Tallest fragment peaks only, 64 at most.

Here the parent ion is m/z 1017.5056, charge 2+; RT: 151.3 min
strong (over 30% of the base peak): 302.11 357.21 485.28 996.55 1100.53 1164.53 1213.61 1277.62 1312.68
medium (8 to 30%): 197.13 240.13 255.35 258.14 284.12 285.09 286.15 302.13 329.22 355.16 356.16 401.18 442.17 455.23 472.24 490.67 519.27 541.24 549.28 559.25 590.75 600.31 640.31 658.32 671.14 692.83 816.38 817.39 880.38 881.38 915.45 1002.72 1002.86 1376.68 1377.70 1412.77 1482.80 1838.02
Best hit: WDVSAVVIGQVTDDNM(ox)LR
Est. probability: 0.90
Alternatives: -
Modifications: oxidation on M16
Molecular formula: C87H140N24O30S
Calculated mass: 2032.9888 Da
Explained intensity: 64%
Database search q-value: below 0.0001
Protein match: Phosphoribosylformylglycinamidine synthase subunit PurL (purL, Q8KD17)
Protein's organism: Chlorobaculum tepidum
Neutral mass: 2032.997 Da
Order taken from the database: W1-D2, S4-A5, G9-V11, T12-D14, N15-R18
Assigned peaks:
mz,ion
549.28,y(4)
880.38,y(7)
1164.53,y(10)
1277.62,y(11)
1376.68,y(12)
302.11,b(2)
401.18,b(3)
559.25,b(5)
658.32,b(6)
485.28,y(4)-CH4SO
600.31,y(5)-CH4SO
816.38,y(7)-CH4SO
1100.53,y(10)-CH4SO
1213.61,y(11)-CH4SO
1312.68,y(12)-CH4SO
915.45,y(17)-H2O++
541.24,b(5)-H2O
640.31,b(6)-H2O
240.13,internal VSA-H2O
258.14,internal VSA
357.21,internal VSAV
817.39,y(7)-CH4SO iso1

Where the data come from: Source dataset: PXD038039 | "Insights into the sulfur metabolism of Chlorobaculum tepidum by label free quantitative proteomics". Taxonomy: Chlorobaculum tepidum TLS. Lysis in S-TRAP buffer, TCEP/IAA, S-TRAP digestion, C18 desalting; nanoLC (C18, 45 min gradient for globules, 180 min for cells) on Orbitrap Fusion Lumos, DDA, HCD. Sample details: material: whole cell lysate; time: 20 hours post incubation. Proteolytic enzyme: trypsin. MS/MS fragmentation: HCD.